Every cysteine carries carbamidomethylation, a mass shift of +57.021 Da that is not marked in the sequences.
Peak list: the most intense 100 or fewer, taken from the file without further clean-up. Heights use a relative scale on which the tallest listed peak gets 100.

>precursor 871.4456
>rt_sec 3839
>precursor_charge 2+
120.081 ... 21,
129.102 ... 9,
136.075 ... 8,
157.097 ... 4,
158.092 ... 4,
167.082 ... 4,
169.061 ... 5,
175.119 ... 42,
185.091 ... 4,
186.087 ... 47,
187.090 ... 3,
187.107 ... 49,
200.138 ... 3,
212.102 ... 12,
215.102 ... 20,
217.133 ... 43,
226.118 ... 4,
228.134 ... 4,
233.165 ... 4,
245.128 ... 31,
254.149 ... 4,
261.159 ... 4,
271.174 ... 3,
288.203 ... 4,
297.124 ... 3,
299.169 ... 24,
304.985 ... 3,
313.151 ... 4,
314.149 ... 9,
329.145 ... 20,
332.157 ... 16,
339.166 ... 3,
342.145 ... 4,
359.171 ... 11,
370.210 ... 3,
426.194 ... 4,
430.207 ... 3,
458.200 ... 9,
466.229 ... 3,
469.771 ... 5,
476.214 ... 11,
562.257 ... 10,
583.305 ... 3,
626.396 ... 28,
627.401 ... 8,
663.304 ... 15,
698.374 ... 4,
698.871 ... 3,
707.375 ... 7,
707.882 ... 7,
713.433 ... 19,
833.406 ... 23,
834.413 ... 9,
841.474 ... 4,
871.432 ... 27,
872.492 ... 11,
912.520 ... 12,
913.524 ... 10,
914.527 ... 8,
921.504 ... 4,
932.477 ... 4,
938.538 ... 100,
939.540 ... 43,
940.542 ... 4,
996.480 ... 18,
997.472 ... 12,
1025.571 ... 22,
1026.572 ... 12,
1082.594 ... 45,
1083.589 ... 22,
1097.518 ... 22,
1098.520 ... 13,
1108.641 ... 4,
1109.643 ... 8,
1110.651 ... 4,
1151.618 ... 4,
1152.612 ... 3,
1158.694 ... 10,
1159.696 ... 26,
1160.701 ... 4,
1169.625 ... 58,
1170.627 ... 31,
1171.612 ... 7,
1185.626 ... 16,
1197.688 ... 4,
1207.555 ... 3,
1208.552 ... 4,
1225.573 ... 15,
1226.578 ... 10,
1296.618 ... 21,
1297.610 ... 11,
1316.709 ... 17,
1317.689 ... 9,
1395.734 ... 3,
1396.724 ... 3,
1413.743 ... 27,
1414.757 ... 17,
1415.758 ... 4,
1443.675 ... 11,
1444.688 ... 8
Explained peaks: 175.119 [y1 +R]; 288.203 [y2 +I]; 626.396 [y5 +PQL]; 713.433 [y6 +S]; 938.538 [y8 +PQ]; 469.771 [y8^2+]; 1025.571 [y9 +S]; 1082.594 [y10 +G]; 1169.625 [y11 +S]; 1413.743 [y13 +PF]; 707.375 [y13^2+]; 215.102 [b2 +DV]; 329.145 [b3 +N]; 426.194 [b4 +P]; 158.092 [y1-NH3]; 271.174 [y2-NH3]; 921.504 [y8-NH3]; 1151.618 [y11-H2O]; 1395.734 [y13-H2O]; 698.374 [y13-H2O^2+]; 187.107 [a2]; 157.097 [internal SP-CO]; 167.082 [internal SP-H2O]; 185.091 [internal SP]; 212.102 [internal NP]; 217.133 [internal PF-CO]; 226.118 [internal PQ]; 245.128 [internal PF]; 313.151 [internal SPQ]; 314.149 [internal PFS-H2O]; 332.157 [internal PFS]; 359.171 [internal NPF]; 476.214 [internal PFSGS]; 120.081 [F immonium]; 627.401 [y5 isotope]; 698.871 [y13-H2O^2+ isotope]; 707.882 [y13^2+ isotope]; 939.540 [y8 isotope]; 940.542 [y8 2nd isotope]; 1026.572 [y9 isotope]; 1083.589 [y10 isotope]; 1152.612 [y11-H2O isotope]; 1170.627 [y11 isotope]; 1414.757 [y13 isotope]; 1415.758 [y13 2nd isotope]
Best hit: DVNPFSGSPQSPQLIR
Match probability: 0.99
Modifications: none
Formula: C76H120N22O25
Monoisotopic mass: 1740.8795 Da
Cleavages seen: 11 of 15
Protein: Nucleoporin NDC1 (Ndc1, Q8VCB1)
Location: 463-478
Taxon: Mus musculus
Observed mass: 1740.877 Da

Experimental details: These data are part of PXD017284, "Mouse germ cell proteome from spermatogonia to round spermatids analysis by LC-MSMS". The sample material stems from Mus musculus. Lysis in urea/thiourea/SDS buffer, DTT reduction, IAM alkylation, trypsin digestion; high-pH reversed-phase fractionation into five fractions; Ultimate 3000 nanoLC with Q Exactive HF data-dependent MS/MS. The sample: material: male germ cells; fraction: fraction 5. Proteins were subjected to digestion with trypsin. Acquisition: HCD on Q Exactive HF.